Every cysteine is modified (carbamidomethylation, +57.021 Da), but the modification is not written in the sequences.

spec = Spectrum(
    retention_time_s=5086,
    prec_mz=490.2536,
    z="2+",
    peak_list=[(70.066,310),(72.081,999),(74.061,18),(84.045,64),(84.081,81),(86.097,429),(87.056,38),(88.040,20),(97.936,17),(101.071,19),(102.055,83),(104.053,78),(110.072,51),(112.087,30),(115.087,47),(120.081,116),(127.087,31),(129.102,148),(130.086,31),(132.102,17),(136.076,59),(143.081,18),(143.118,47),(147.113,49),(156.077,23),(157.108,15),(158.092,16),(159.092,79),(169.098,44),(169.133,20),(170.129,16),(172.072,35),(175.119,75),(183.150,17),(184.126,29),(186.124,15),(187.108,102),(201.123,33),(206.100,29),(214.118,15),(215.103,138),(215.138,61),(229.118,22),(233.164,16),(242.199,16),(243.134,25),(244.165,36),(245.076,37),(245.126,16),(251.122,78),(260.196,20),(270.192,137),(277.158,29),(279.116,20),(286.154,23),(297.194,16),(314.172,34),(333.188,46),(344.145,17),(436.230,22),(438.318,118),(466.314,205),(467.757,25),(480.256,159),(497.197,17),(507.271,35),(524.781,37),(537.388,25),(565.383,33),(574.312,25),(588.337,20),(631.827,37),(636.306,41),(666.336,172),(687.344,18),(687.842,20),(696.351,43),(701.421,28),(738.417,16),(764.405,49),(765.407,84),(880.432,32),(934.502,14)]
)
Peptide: VDVWFASR, 0.99
Modifications: none
Molecular formula: C46H66N12O12
Error: +0.3 ppm
Intensity explained: 39%
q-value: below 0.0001
Taxon: Nematostella vectensis
Order taken from the database: A6-S7
Explained peaks: imm(V) (72.08), imm(D) (88.04), imm(R-17) (112.09), imm(F) (120.08), y1-18 (157.11), y1-17 (158.09), imm(W) (159.09), y1 (175.12), a2 (187.11), b2 (215.10), y2-17 (245.13), b3 (314.17), y3 (333.19), y4 (480.26), y5 (666.34), y6 (765.41), y7 (880.43)
Probably mixed in: RLPVVEDVNGIKEAFNR, 4+, precursor 489.77. Ions: b2 (270.19), y3 (436.23), b4 (466.31), y4 (507.27), b5 (565.38), y5 (636.31), y6 (764.41)

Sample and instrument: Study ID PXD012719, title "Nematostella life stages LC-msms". The sample derives from Nematostella vectensis. Cleavage enzyme: trypsin. Acquisition details: instrument Q Exactive, fragmentation HCD.